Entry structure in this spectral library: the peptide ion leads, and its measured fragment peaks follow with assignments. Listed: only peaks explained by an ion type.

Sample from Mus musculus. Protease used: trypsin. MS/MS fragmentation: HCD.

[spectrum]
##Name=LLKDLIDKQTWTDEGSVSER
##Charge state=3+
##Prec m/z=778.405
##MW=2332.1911
175.119 : 678 = y1
199.180 : 526 = a2
227.175 : 286 = b2
470.296 : 330 = b4
577.289 : 202 = y5
583.378 : 183 = b5
634.314 : 453 = y6
703.014 : 288 = y18+++
761.856 : 251 = y13++
763.356 : 633 = y7
819.377 : 198 = y14++
878.384 : 759 = y8
932.454 : 230 = y16++
979.436 : 999 = y9
989.973 : 540 = y17++
1054.020 : 311 = y18++
1165.521 : 416 = y10
1266.564 : 455 = y11
How sure: 0.99

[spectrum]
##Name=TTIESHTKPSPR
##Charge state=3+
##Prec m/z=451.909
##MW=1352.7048
102.056 : 110 = E immonium
110.072 : 350 = H immonium
112.088 : 127 = R-NH3 immonium
175.108 : 203 = a2
175.121 : 999 = y1
185.093 : 211 = b2-H2O
203.103 : 283 = b2
272.173 : 245 = y2
411.735 : 132 = y7++
455.247 : 294 = y8++
456.254 : 604 = y4
510.766 : 130 = y9-H2O++
519.772 : 293 = y9++
567.304 : 137 = y10-H2O++
576.313 : 766 = y10++
584.356 : 197 = y5
618.323 : 205 = y11-NH3++
626.837 : 114 = y11++
685.397 : 256 = y6
How sure: 0.99

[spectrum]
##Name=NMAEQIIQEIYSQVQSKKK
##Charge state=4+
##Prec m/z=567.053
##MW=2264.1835
199.181 : 113 = internal-II-CO
200.139 : 148 = internal-QV-CO
215.139 : 223 = internal-EI-CO
216.098 : 130 = internal-SQ
218.095 : 301 = a2
227.175 : 115 = internal-II
228.135 : 110 = internal-QV
230.114 : 122 = internal-EQ-CO
240.097 : 175 = internal-EQ-H2O
242.149 : 245 = internal-QI
243.133 : 117 = internal-EI
246.090 : 401 = b2
258.109 : 377 = internal-EQ
275.207 : 150 = y2
317.127 : 328 = b3
329.145 : 323 = internal-AEQ
371.192 : 347 = internal-EQI
446.168 : 322 = b4
466.777 : 281 = y8++
490.332 : 133 = y4
548.310 : 633 = y9++
574.229 : 694 = b5
604.854 : 364 = y10++
618.390 : 238 = y5
659.312 : 124 = a6
660.364 : 198 = y11-H2O++
669.377 : 542 = y11++
670.284 : 231 = b6-NH3
687.310 : 738 = b6
717.452 : 197 = y6
724.396 : 517 = y12-H2O++
724.893 : 999 = y12-NH3++
733.406 : 674 = y12++
789.944 : 316 = y13++
800.392 : 124 = b7
845.512 : 115 = y7
846.484 : 205 = y14++
932.558 : 521 = y8
1095.614 : 438 = y9
1208.692 : 147 = y10
How sure: 0.99